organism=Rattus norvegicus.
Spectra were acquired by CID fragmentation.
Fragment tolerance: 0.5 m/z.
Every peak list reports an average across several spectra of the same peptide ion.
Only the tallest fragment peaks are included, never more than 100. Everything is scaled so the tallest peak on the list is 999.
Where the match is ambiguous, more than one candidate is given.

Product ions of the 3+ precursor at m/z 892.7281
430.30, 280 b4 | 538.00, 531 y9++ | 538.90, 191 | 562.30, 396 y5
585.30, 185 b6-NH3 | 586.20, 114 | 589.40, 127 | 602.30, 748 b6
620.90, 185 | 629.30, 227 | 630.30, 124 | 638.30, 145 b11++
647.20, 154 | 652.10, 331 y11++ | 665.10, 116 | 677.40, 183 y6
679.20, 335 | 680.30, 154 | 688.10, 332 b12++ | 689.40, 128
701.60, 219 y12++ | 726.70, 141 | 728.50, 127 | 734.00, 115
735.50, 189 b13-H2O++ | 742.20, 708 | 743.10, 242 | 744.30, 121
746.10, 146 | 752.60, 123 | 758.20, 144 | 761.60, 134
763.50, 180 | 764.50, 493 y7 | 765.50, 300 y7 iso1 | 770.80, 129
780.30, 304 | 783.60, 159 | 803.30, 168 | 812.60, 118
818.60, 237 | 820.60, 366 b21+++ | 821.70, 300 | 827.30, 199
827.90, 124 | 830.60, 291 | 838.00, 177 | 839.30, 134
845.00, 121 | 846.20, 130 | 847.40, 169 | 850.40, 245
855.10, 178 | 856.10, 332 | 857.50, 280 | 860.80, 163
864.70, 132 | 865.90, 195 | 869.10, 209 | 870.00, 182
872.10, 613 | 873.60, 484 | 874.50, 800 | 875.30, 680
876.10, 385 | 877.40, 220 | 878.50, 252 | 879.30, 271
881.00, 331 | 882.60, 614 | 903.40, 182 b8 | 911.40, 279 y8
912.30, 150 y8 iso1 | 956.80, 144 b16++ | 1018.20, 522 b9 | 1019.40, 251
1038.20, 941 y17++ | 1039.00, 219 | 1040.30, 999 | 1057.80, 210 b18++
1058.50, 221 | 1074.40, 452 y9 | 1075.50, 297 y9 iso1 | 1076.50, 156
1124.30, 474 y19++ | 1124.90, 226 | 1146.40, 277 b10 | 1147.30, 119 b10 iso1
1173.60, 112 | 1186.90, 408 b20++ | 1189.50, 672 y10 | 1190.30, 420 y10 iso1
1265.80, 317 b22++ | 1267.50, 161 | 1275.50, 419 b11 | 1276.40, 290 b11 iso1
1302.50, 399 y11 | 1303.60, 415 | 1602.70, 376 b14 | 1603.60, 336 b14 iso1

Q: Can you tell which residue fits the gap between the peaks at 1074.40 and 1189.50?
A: Difference 115.10, in line with aspartate (D) (residue mass 115.03).

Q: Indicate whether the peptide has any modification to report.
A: The answer is no.

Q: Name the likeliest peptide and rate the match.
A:
* GRTDGDWDDQEVLDYFSDKESAK (confidence 99%)

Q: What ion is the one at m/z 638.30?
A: You are looking at b11++ at m/z 638.30, which corresponds to the first 11 residues (GRTDGDWDDQE), charge 2+.

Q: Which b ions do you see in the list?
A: b4, b6, b8, b9, b10, b11, b12, b14, b16, b18, b20, b21 and b22.

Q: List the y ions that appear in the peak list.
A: y5, y6, y7, y8, y9, y10, y11, y12, y17 and y19.